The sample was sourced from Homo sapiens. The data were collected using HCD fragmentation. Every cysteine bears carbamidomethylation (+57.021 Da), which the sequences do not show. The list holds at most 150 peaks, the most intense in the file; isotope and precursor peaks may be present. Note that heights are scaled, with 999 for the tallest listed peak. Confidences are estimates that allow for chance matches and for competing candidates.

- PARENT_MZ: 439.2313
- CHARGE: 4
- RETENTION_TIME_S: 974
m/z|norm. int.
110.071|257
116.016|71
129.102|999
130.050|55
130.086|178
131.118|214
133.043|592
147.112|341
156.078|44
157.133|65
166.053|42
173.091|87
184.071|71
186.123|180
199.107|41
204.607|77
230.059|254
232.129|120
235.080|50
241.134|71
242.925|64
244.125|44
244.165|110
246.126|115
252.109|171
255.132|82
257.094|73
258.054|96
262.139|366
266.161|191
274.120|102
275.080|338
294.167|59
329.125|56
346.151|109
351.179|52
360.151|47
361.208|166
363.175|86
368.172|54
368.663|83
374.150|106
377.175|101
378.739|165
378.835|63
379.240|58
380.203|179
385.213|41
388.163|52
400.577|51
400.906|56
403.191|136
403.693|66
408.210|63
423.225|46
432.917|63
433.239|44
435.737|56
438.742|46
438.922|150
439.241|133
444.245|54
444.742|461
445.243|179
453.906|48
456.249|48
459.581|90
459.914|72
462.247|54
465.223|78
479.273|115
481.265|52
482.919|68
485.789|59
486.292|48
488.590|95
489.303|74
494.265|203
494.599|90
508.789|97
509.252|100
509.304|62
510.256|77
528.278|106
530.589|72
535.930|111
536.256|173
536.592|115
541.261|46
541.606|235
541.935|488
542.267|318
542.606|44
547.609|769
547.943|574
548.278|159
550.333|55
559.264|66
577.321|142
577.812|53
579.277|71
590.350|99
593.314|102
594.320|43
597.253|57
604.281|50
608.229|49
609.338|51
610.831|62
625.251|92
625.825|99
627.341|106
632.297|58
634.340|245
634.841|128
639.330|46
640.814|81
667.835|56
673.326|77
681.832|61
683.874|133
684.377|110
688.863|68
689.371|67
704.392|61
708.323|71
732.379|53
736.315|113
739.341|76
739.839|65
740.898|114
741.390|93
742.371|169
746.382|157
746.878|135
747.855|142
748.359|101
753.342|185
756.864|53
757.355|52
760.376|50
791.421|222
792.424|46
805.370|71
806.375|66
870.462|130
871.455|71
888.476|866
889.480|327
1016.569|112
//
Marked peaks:
m/z 129.102: y1-18
m/z 888.476: y8
m/z 547.609: y14^3
m/z 133.043: imm C(cam)
m/z 547.943: y14^3+i
m/z 444.742: y8^2
m/z 262.139: y2
m/z 147.112: y1
m/z 889.480: y8+i
m/z 110.071: imm H
m/z 634.340: y11^2
m/z 791.421: y7
m/z 494.265: y13^3
m/z 380.203: internal NHK
m/z 445.243: y8^2+i
m/z 130.086: y1-17
m/z 361.208: y3
m/z 548.278: y14^3+2i
m/z 577.321: y10^2
m/z 683.874: y12^2
m/z 870.462: y8-18
m/z 634.841: y11^2+i
m/z 246.126: a2
m/z 479.273: internal VNHK
m/z 740.898: y13^2
m/z 1016.569: y9
m/z 684.377: y12^2+i
m/z 374.150: internal CNV
m/z 627.341: internal PSNTKV
m/z 528.278: internal PSNTK
m/z 274.120: b2
m/z 625.825: y11-17^2
m/z 590.350: y5
m/z 508.789: y9^2
m/z 494.599: y13^3+i
m/z 489.303: y4
m/z 704.392: y6
m/z 435.737: y8-18^2
m/z 444.245: internal TKVD
m/z 732.379: y13-17^2
m/z 388.163: b3
m/z 351.179: internal VNH
m/z 456.249: y12^3
m/z 423.225: y11^3
m/z 792.424: y7+i
m/z 385.213: y10^3
Putative peptide: ICNVNHKPSNTKVDK, probability 99%
Modified residues: only the fixed ones
Elemental formula: C73H124N24O24S
Calculated monoisotopic mass: 1752.8941 Da
Neutral mass: 1752.896 Da